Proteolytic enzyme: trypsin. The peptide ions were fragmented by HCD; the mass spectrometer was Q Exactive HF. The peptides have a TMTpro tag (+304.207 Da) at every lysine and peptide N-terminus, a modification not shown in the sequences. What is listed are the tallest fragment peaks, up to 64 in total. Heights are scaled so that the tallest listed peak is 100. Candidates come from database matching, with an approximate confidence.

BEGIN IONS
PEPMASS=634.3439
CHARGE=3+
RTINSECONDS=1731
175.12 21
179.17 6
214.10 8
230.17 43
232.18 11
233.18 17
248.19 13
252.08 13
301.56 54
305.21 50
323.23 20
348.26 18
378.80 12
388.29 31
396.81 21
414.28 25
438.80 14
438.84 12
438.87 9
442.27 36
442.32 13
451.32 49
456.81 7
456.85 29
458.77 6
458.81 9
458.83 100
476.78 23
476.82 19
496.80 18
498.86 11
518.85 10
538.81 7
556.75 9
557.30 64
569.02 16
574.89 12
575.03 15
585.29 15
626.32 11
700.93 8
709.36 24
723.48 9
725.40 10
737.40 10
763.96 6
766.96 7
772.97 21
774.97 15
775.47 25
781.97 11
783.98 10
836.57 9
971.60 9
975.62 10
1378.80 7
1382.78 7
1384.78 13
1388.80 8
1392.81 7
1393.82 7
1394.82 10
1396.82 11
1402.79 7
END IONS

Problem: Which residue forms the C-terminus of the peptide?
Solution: Lysine, written K.

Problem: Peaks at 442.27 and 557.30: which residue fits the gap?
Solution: For a gap of 115.03, the match is aspartate (D), with residue mass 115.03.

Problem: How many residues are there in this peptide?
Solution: 7 residues long.

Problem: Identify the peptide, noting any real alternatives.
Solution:
1. HDS(ph)T(ph)LKK [0.99]

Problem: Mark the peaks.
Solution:
305.21: whole tag
414.28: a1
442.27: b1
442.32: y2²⁺
451.32: y1
498.86: y3²⁺
557.30: b2
626.32: b3-H3PO4